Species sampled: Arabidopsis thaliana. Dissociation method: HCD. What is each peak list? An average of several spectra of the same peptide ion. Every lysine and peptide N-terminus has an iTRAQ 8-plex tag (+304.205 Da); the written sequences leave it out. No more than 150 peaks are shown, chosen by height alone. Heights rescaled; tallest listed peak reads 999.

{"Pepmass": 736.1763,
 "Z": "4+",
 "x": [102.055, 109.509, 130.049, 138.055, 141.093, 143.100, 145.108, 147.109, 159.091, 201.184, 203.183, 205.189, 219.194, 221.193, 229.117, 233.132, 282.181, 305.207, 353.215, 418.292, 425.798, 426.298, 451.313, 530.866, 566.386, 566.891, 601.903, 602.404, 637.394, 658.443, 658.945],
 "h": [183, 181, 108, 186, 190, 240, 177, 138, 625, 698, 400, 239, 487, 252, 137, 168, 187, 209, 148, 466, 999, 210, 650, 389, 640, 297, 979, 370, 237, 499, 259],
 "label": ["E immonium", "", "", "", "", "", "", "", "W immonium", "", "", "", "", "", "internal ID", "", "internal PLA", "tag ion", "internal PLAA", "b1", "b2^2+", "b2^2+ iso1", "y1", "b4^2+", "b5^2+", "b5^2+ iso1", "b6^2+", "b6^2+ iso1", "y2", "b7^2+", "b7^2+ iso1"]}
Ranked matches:
  IKPLAALAM(ox)IDEGELDWK	0.85
Formula: C113[13C]21H221N30[15N]3O37S; Explained intensity: 68%; Protein: Soluble inorganic pyrophosphatase 6, chloroplastic (PPA6, Q9LXC9); Species: Arabidopsis thaliana; Order taken from the database: P3-L4, A8-D16